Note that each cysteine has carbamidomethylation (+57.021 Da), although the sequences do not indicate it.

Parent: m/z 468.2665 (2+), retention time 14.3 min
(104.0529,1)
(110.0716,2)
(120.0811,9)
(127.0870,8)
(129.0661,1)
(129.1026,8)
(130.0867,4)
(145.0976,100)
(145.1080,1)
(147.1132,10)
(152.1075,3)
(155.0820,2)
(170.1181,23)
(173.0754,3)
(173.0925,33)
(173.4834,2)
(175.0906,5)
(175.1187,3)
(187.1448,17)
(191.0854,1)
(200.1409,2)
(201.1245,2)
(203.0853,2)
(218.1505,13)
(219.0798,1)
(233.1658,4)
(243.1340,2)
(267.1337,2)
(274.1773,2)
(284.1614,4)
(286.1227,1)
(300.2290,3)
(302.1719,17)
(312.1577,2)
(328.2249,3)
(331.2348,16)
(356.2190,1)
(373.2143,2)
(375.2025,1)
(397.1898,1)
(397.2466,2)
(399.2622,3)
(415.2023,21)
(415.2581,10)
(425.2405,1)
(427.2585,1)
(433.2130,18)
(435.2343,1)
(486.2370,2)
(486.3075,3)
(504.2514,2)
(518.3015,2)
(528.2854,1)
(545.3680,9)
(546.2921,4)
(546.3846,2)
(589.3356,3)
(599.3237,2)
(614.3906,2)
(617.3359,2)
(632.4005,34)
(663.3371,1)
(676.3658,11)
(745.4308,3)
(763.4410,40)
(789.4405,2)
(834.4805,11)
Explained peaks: 145.0976 = a2, 763.4410 = y6, 632.4005 = y5, 173.0925 = b2, 415.2023 = internal MSK[hydroxyisobutyryl]-H2O, 433.2130 = internal MSK[hydroxyisobutyryl], 302.1719 = internal SK[hydroxyisobutyryl], 331.2348 = y3, 218.1505 = y2, 834.4805 = y7, 147.1132 = y1, 415.2581 = internal SK[hydroxyisobutyryl]L, 545.3680 = y4, 129.1026 = y1-H2O, 175.0906 = internal AM-CO, 284.1614 = internal SK[hydroxyisobutyryl]-H2O, 130.0867 = y1-NH3, 300.2290 = internal K[hydroxyisobutyryl]L-CO, 399.2622 = internal K[hydroxyisobutyryl]LA, 745.4308 = y6-H2O, 328.2249 = internal K[hydroxyisobutyryl]L, 614.3906 = y5-H2O, 397.2466 = internal SK[hydroxyisobutyryl]L-H2O, 200.1409 = y2-H2O, 201.1245 = y2-NH3, 274.1773 = internal SK[hydroxyisobutyryl]-CO, 203.0853 = internal AM, 155.0820 = b2-H2O, 504.2514 = internal AMSK[hydroxyisobutyryl], 373.2143 = y6-H2O^2+, 191.0854 = internal MS-CO, 219.0798 = internal MS, 104.0529 = immonium M, 286.1227 = b3-H2O
Best match: TAMSK[hydroxyisobutyryl]LAK [good]
Share of listed intensity explained: 76%; Backbone bonds with an ion: 7 of 7; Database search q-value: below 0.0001; From protein: Microtubule-associated protein 1A (Map1a, Q9QYR6); Position in protein: 329-336; Protein's organism: Mus musculus; Neutral mass: 934.518 Da; Stretches of unproven order: none

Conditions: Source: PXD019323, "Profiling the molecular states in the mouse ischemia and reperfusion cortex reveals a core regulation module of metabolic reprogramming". The sample comes from Mus musculus. Proteins were proteolysed with trypsin. Peptides were fragmented with HCD and the spectra were recorded on Q Exactive Plus.